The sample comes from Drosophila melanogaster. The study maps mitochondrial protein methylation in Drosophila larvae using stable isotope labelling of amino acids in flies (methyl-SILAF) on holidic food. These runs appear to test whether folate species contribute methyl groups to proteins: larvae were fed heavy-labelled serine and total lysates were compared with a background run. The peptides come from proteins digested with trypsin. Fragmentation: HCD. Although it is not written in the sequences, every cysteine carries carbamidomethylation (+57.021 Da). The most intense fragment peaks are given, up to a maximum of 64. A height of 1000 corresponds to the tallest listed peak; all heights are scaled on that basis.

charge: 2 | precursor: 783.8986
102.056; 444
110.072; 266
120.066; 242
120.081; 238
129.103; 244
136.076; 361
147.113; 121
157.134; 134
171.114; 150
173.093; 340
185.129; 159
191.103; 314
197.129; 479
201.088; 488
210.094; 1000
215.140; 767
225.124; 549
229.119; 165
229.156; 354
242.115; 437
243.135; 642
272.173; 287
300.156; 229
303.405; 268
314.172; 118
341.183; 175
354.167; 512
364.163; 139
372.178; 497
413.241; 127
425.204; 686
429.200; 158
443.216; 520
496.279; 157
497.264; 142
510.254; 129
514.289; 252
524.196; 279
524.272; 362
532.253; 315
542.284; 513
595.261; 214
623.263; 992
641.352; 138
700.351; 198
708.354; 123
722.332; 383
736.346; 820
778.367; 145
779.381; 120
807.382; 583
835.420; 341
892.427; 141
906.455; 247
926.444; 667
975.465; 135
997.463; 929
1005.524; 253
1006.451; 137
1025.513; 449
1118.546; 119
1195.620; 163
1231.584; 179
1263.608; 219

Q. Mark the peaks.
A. a1 102.056 | immonium H 110.072 | y1 120.066 | y2-H2O 173.093 | y2 191.103 | a2 215.140 | b2-H2O 225.124 | b2 243.135 | EAV internal 300.156 | LEA internal 314.172 | b3-H2O 354.167 | PEH internal 364.163 | b3 372.178 | LEAV internal 413.241 | b4-H2O 425.204 | b4 443.216 | HCVI internal 510.254 | a5 514.289 | PEHC internal 524.196 | b5-H2O 524.272 | b5 542.284 | PEHCV internal 623.263 | b6 641.352 | y6 700.351 | PEHCVI internal 736.346 | y8 926.444 | y9 1025.513 | y11 1195.620 | b11 1263.608

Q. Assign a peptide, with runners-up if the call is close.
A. ELEAVVPEHCVIAT
Reliability: 0.99

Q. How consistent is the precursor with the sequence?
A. Since the calculated m/z is 783.8952, the error works out to +4.3 ppm.